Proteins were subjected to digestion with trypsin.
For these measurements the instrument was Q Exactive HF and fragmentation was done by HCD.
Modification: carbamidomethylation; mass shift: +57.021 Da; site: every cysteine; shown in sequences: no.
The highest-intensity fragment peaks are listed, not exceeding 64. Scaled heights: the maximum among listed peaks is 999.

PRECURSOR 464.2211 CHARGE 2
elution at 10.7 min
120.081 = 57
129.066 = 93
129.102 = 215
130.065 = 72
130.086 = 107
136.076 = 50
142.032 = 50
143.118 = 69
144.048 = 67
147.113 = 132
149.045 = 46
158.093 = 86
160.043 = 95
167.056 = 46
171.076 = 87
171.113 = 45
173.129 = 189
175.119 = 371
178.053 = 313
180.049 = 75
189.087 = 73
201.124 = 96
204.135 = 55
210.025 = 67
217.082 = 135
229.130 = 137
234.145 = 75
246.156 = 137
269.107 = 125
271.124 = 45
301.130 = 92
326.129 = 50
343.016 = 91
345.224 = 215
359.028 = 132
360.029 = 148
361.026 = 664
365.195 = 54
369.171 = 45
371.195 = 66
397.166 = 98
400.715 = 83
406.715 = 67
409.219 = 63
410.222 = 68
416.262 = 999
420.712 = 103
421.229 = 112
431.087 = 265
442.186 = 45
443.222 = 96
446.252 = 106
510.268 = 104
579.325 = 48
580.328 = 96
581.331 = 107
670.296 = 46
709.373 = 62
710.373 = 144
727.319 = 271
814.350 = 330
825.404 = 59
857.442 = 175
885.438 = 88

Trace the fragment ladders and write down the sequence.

The precursor is at m/z 464.2211, its charge is 2+, and its neutral mass is 926.428 Da.

From the C-terminus, the y series, with water plus one proton (19.018) as its origin:
y1 175.119: +156.101 = R
y ion 510.268: +335.149 = an open gap
y ion 670.296: +160.028 = C(+57.02)
y ion 727.319: +57.023 = G
y ion 814.350: +87.031 = S
From the last y ion to the intact peptide (MH+): 113.08 = L/I

That gives LSGC[335.149]R; these steps do not settle the rest. L stands for leucine or isoleucine, which have the same mass.

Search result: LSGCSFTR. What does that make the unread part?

The gap of 335.149 is SFT, calculated 335.148.
Its calculated mass is 926.428 Da, and the precursor gives 926.428.

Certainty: near certain, 99%
What each peak is:
  120.081 immonium F
  158.093 y(1)-NH3
  173.129 a(2)
  175.119 y(1)
  201.124 b(2)
  510.268 y(4)
  670.296 y(5)
  727.319 y(6)
  814.350 y(7)